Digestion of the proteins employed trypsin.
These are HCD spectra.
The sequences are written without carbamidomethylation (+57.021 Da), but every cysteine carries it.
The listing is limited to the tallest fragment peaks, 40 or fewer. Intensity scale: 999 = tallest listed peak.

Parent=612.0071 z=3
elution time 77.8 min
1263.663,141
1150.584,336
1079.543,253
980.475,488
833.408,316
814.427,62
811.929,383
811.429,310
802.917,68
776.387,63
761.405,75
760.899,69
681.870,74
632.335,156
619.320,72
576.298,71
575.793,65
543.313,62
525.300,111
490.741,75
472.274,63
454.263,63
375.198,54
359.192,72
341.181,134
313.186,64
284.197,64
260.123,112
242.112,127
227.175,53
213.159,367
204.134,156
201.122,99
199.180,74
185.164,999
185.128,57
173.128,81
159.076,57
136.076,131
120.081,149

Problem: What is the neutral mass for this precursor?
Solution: The m/z less the proton mass (1.00728), all multiplied by 3, is 1832.999 Da.

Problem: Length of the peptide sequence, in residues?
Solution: Residue count: 18.

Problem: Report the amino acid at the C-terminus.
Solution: Residue: lysine (K).

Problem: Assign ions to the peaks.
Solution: y2 +GK (204.134), y7 (776.387), y8 +G (833.408), y9 +F (980.475), y9^2+ (490.741), y10 +V (1079.543), y11 +A (1150.584), y11^2+ (575.793), y12 +L (1263.663), y12^2+ (632.335), y13^2+ +V (681.870), y15^2+ +GT (760.899), y16^2+ +T (811.429), b2 +LV (213.159), b5 +TGT (472.274), y16-NH3^2+ (802.917), b5-H2O (454.263), a2 (185.164), TG internal (159.076), VT-CO internal (173.128), LA internal (185.128), VT internal (201.122), TGT-H2O internal (242.112), TGT internal (260.123), VLA internal (284.197), VTGT internal (359.192), AVFG internal (375.198), immonium F (120.081), y11^2+ 13C (576.298), y15^2+ 13C (761.405), y16^2+ 13C (811.929)

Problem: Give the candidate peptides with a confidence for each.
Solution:
- LVTGTVLAVFGSVRDDGK (0.99)

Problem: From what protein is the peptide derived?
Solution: DNA polymerase delta subunit 2 (POLD2, P49005), residues 153 to 170.

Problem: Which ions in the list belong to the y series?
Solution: y2, y7, y8, y9, y10, y11, y12, y13, y15 and y16.

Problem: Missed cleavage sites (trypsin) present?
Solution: missed=1; after R14.

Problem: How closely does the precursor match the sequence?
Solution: The deviation from the calculated m/z of 612.0071 is -0.1 ppm.